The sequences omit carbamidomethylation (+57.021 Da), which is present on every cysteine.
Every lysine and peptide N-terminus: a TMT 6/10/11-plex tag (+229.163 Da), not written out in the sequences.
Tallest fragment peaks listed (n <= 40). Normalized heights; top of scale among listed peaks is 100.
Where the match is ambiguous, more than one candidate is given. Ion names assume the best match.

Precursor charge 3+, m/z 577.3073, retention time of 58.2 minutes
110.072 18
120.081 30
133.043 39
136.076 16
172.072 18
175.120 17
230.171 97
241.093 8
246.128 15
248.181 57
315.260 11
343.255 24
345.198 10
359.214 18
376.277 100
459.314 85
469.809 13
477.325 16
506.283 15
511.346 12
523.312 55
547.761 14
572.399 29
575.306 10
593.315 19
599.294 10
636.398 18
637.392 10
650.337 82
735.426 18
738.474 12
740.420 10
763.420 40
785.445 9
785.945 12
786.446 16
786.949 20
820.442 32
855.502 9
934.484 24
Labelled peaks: 376.28 [y1 +K], 523.31 [y2 +M(ox)], 636.40 [y3 +L], 359.21 [b1 +E], 506.28 [b2 +F], 593.32 [b3 +S], 650.34 [b4 +G], 763.42 [b5 +L], 820.44 [b6 +G], 934.48 [b7 +N], 459.31 [y2-64], 572.40 [y3-64], 575.31 [b3-18], 735.43 [a5], 172.07 [int. GN], 120.08 [immonium F], 133.04 [immonium C(cam)], 230.17 [cleaved tag]
Peptide call: EFSGLGNCLM(ox)K
Chance of being right: 0.99
Also possible: none in contention
Formula: C69[13C]8H126N16[15N]2O22S2
Precursor mass error: +3.2 ppm
Explained intensity: 68%
Backbone bonds with an ion: 10 of 10
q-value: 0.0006
Organism: Oreochromis niloticus
Observed mass: 1728.900 Da
Residues whose order the peaks leave open: none

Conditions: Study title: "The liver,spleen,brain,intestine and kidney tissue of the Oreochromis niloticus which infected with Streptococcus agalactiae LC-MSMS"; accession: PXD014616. This one is from Oreochromis niloticus niloticus. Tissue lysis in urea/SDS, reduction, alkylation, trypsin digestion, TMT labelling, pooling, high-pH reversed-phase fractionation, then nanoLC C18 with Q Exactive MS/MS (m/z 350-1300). Sample conditions: fraction: 5. Enzyme: trypsin. The spectra come from Q Exactive, and fragmentation was by HCD.